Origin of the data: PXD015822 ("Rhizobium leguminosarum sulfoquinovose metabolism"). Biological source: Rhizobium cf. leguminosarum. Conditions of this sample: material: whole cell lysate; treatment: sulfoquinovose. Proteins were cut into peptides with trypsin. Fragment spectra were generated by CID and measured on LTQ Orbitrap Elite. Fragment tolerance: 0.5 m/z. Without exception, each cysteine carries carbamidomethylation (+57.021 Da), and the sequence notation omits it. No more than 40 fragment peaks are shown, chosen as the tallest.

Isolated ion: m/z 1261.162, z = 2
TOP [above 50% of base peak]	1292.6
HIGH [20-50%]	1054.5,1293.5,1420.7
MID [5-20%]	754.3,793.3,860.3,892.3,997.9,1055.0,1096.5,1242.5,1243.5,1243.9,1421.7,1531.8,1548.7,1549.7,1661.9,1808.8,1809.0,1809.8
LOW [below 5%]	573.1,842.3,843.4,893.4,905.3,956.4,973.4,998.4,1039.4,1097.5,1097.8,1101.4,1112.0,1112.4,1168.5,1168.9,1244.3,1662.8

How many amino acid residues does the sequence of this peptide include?
The peptide is 25 residues long.

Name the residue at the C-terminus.
R, arginine.

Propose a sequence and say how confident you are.
NAIDLGEFIQKPVGFVGYGGVGGAR
P(correct): 0.99

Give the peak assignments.
mz,ion
573.1,y7
793.3,y9
842.3,b8-18
843.4,b8-17
860.3,b8
892.3,y10
893.4,y10 iso1
956.4,b9-17
973.4,b9
997.9,y20(2+)
1039.4,y11
1054.5,y21(2+)
1096.5,y12
1097.5,y12 iso1
1101.4,b10
1112.0,y22(2+)
1168.5,y23(2+)
1292.6,y14
1293.5,y14 iso1
1420.7,y15
1421.7,y15 iso1
1531.8,y16-17
1548.7,y16
1549.7,y16 iso1
1661.9,y17
1662.8,y17 iso1
1809.0,y18
1809.8,y18 iso1

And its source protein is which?
FMN reductase (A4U53_29995, A0A179BF78, Rhizobium leguminosarum), residues 94 to 118 (shared; other genes: 6).

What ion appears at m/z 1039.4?
The ion observed at m/z 1039.4 is y11. It represents the last 11 residues (FVGYGGVGGAR), charge 1+.

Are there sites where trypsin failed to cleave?
Missed sites: 0.

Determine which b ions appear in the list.
b8, b9 and b10.